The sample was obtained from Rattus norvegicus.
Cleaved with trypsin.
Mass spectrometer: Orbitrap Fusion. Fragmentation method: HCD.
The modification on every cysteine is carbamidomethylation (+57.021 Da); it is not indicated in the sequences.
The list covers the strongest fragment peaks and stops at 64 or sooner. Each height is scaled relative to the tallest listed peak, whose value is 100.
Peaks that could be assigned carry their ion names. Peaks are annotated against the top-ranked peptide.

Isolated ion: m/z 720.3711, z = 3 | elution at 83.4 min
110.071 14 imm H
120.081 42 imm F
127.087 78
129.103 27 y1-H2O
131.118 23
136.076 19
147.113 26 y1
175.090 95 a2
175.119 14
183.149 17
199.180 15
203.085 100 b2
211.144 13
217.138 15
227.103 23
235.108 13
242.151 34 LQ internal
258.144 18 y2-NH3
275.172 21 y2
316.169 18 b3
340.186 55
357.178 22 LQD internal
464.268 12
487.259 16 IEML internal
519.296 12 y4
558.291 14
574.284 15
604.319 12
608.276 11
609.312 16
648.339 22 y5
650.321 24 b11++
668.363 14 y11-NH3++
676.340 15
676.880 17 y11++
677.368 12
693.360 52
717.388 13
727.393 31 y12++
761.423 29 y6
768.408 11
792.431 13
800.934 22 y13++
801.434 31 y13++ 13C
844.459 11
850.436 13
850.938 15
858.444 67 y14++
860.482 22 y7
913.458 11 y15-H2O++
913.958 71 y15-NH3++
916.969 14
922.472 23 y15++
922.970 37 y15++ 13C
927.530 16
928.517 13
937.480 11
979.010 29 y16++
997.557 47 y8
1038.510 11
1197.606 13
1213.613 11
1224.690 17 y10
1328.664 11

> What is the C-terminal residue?
Lysine (K).

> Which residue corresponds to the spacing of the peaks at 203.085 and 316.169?
The distance between the peaks is 113.084, which fits the residue mass of leucine or isoleucine (L/I), 113.084.

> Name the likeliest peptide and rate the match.
AMLQDFTQQVHVIEMLQK
Confidence: 99%
Could also be: -